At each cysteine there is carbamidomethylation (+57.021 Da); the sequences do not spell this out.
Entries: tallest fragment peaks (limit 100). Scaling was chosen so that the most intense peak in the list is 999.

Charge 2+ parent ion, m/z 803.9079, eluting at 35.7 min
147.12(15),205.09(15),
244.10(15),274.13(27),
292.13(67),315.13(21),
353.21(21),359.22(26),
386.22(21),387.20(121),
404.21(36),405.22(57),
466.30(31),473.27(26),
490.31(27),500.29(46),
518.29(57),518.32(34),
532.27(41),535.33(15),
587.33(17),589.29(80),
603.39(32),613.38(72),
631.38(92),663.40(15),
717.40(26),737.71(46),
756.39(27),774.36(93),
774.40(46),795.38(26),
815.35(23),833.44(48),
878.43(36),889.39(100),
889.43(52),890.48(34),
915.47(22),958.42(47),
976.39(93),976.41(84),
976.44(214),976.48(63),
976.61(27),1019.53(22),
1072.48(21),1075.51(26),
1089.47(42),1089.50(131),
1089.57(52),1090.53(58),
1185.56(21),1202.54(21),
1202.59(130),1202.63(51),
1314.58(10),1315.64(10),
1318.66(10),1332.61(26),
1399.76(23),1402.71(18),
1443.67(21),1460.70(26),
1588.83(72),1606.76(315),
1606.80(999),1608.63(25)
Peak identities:
mz,ion
404.21,y3 +EQK
532.27,y4 +Q
589.29,y5 +G
889.39,y8 +DGQ
976.44,y9 +S
1089.50,y10 +L
1202.59,y11 +L
1402.71,y13 +SI
292.13,b3 +GFS
405.22,b4 +I
518.29,b5 +L
631.38,b6 +L
833.44,b8 +SD
1460.70,b14
958.42,y9-H2O
1072.48,y10-NH3
1185.56,y11-NH3
387.20,b4-H2O
500.29,b5-H2O
613.38,b6-H2O
1443.67,b14-NH3
603.39,a6
795.38,prec-NH3++
1606.80,prec
315.13,int GQE
Candidates, best first:
1) GFSILLSDGQGQEQK (very strong)
Precursor error: +0.9 ppm | From protein: Desmocollin-1 (Dsc1, P55849)

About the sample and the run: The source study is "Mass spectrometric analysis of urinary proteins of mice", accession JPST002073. The origin of the sample is Mus musculus. Sample details: material: urine. Protein digestion was performed with trypsin. The instrument in this experiment was TripleTOF 5600.